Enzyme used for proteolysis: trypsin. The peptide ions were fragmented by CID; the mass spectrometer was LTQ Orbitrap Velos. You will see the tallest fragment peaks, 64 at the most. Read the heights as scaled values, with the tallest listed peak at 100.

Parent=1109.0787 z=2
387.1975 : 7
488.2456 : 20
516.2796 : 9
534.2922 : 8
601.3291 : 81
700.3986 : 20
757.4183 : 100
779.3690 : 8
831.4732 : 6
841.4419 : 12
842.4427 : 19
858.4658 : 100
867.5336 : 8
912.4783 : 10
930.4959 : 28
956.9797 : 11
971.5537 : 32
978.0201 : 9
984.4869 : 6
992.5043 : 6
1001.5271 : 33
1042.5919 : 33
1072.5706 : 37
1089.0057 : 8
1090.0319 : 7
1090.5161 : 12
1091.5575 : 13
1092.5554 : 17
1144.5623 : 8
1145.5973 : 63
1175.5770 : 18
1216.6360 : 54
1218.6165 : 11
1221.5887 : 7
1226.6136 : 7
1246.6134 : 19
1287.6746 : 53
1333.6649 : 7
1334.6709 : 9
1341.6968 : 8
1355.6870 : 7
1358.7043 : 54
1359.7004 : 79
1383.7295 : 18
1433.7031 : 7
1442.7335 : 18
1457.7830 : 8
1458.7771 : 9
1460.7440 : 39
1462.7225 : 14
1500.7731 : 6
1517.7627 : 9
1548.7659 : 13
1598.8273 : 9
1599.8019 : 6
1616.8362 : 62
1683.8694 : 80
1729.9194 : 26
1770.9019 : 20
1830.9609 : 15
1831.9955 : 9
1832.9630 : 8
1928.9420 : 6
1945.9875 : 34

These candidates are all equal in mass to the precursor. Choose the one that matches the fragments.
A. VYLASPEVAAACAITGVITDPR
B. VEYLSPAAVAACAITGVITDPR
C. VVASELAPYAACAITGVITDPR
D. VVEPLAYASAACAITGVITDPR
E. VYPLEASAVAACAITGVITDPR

Final answer: A, VYLASPEVAAACAITGVITDPR.

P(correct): 99%
Peaks accounted for:
  387.1975 y3
  488.2456 y4
  516.2796 b5-H2O
  534.2922 b5
  601.3291 y5
  700.3986 y6
  757.4183 y7
  841.4419 b8-H2O
  842.4427 y17++
  858.4658 y8
  912.4783 b9-H2O
  930.4959 b9
  971.5537 y9
  978.0201 y20++
  1001.5271 b10
  1042.5919 y10
  1072.5706 b11
  1145.5973 y11
  1175.5770 b12
  1216.6360 y12
  1218.6165 a13
  1246.6134 b13
  1287.6746 y13
  1341.6968 b14-H2O
  1358.7043 y14
  1359.7004 b14
  1442.7335 b15-H2O
  1457.7830 y15
  1458.7771 y15 M+1
  1460.7440 b15
  1517.7627 b16
  1598.8273 b17-H2O
  1616.8362 b17
  1683.8694 y17
  1729.9194 b18
  1770.9019 y18
  1830.9609 b19
  1945.9875 b20